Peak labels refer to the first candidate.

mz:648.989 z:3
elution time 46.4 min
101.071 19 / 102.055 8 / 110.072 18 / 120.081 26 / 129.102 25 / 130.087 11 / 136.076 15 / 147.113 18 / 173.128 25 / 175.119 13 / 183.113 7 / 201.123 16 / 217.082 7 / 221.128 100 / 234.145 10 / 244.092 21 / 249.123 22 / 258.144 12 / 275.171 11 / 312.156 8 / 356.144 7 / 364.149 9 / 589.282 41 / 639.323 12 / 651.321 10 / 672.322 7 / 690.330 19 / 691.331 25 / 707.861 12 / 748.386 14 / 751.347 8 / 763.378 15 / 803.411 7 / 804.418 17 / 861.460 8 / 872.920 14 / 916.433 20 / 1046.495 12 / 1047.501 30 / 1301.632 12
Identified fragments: y1 +K = 147.113, y2 +Q = 275.171, y7 = 748.386, y8 +L = 861.460, y12 = 1301.632, y12^2+ = 651.321, y13^2+ +L = 707.861, y16^2+ +SDQ = 872.920, y17^2+ +S = 916.433, b2 +IS = 201.123, y1-H2O = 129.102, y1-NH3 = 130.087, y2-NH3 = 258.144, y14-NH3^2+ = 763.378, b2-H2O = 183.113, a2 = 173.128, imm Q = 101.071, imm E = 102.055, imm H = 110.072
Rank 1: ISSDQLSSEHLSSAVEQK
Estimated confidence: 0.90
PTMs: none; Intensity explained: 40%; Cleavages seen: 8 of 17; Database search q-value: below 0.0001; Source protein: von Willebrand factor A domain-containing protein 8 (VWA8, A3KMH1); Position in protein: 1335-1352
Apparently also in the isolation window: TFDQLTPEESK [z=2] - y2 = 234.145, b2 = 249.123, b3 = 364.149, y5 = 589.282, y6 = 690.330, y7 = 803.411, y9 = 1046.495

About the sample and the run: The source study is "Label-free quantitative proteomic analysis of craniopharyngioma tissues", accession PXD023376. Derived from Homo sapiens. Experimental condition: material: tumor tissue; clinical group: papillary craniopharyngioma. Proteolytic enzyme: trypsin. Tandem mass spectra were obtained on Q Exactive Plus by means of HCD fragmentation.